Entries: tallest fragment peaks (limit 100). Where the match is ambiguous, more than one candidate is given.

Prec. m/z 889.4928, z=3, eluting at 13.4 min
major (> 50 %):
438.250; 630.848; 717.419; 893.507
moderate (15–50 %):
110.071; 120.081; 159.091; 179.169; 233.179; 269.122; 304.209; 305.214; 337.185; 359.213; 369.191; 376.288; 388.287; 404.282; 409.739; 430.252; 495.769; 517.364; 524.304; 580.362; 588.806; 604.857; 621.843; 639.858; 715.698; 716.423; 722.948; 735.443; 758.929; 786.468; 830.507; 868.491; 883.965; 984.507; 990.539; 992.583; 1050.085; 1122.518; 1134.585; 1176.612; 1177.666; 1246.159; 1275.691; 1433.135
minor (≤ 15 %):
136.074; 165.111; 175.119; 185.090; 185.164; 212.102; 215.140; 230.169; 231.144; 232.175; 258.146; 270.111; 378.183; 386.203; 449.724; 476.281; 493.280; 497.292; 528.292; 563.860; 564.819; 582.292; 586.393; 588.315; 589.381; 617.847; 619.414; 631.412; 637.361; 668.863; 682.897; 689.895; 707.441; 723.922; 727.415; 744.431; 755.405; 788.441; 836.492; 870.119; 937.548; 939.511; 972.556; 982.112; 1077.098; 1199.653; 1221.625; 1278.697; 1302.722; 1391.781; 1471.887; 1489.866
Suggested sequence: [+304.2071]-VLSMTGVGQTLVWC[+57.0215]LHK[+304.2071]E - 99%
Modified residues: a TMTpro tag on the N-terminus, carbamidomethylation on C14 and a TMTpro tag on K17
Formula: C107[13C]14H198N26[15N]4O32S2
Calculated mass: 2665.4581 Da
Share of listed intensity explained: 37%
Bonds covered: 14 of 17
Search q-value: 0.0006
Species: Homo sapiens
Measured neutral mass: 2665.457 Da
Order not fixed by the main ion series: S3-M4, G8-Q9, K17-E18
Fragment matches:
y2	580.362
y3	717.419
y3^2	359.213
y4	830.507
y5	990.539
y5^2	495.769
y6	1176.612
y6^2	588.806
y7	1275.691
b1	404.282
b2	517.364
b4	735.443
b5	836.492
b6	893.507
b7	992.583
b9	1177.666
b10	1278.697
b11	1391.781
b3-H2O	586.393
a1	376.288
a4	707.441
internal-TGV	258.146
internal-VGQT	386.203
immonium H	110.071
immonium W	159.091
whole tag	305.214

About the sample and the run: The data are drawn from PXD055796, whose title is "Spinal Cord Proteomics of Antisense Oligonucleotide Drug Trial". The material is from Homo sapiens. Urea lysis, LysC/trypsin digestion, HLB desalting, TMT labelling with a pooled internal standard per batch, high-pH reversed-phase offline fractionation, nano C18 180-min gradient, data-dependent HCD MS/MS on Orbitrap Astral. Recorded for this sample: run type: fraction series; material: spinal cord tissue; extract: high-pH reversed-phase peptide fraction; fraction: 43. Digestion protease: trypsin. Spectra were recorded on Orbitrap Astral using HCD fragmentation.